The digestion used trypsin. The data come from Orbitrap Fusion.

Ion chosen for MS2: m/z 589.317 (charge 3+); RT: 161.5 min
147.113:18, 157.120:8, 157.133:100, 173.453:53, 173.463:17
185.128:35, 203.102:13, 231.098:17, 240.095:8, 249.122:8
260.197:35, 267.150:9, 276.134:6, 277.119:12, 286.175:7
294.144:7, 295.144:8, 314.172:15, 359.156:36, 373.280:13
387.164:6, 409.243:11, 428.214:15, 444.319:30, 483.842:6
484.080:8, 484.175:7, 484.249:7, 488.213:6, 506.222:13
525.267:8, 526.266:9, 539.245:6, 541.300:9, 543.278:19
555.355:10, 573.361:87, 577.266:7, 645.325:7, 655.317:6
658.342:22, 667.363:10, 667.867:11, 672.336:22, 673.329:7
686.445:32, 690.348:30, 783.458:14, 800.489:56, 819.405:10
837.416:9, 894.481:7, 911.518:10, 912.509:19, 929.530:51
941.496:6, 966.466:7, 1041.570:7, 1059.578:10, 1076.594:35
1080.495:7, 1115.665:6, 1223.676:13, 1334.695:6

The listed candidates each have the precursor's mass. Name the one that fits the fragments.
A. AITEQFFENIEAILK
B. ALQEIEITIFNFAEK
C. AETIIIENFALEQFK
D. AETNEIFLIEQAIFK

AITEQFFENIEAILK, option A. Ion matches (b and y): 17 for A, 2 for B, 1 for C and 1 for D.

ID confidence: 99%
Marked peaks:
147.113 y1
157.133 a2
185.128 b2
203.102 int. TE-CO
231.098 int. TE
249.122 int. FE-CO
260.197 y2
267.150 int. FF-CO
276.134 int. QF
277.119 int. FE
286.175 b3
295.144 int. FF
314.172 int. IEA
359.156 int. TEQ
373.280 y3
428.214 int. NIEA
444.319 y4
506.222 int. TEQF
525.267 b5-H2O
543.278 b5
555.355 y5-H2O
573.361 y5
667.363 y11-H2O^2+
667.867 y11-H2O^2+ isotope
672.336 b6-H2O
673.329 b6-NH3
686.445 y6
690.348 b6
783.458 y7-NH3
800.489 y7
819.405 b7-H2O
837.416 b7
911.518 y8-H2O
912.509 y8-NH3
929.530 y8
966.466 b8
1059.578 y9-NH3
1076.594 y9
1080.495 b9
1223.676 y10
1334.695 y11-NH3